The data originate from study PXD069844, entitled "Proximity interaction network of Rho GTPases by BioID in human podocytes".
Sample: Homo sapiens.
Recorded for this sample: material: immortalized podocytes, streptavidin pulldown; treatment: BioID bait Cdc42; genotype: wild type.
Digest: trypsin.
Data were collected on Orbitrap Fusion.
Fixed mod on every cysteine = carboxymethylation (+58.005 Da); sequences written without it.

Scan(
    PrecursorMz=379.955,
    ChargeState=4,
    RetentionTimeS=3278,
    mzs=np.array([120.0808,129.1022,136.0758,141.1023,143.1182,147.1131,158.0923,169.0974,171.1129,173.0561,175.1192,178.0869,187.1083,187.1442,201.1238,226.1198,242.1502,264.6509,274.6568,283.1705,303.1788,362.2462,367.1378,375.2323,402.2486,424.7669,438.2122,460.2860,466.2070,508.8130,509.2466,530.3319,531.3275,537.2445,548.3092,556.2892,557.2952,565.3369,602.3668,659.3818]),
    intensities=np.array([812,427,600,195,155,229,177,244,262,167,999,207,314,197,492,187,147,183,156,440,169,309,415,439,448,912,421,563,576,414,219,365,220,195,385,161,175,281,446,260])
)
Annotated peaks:
175.1192,y1 +R
565.3369,y4 +PHR
283.1705,y4^2+
375.2323,y6^2+ +AL
424.7669,y7^2+ +V
460.2860,y8^2+ +A
508.8130,y9^2+ +P
173.0561,b2 +DG
158.0923,y1-17
548.3092,y4-17
274.6568,y4-17^2+
242.1502,int(AVA)
Hits:
1. DGVGGDPAVALPHRR | 0.99
Modified residues: none | Chemical formula: C64H105N23O20 | Monoisotopic mass: 1515.7906 Da | Bonds covered: 7 of 14 | Observed mass: 1515.791 Da | Cleavage: one end was not made by the enzyme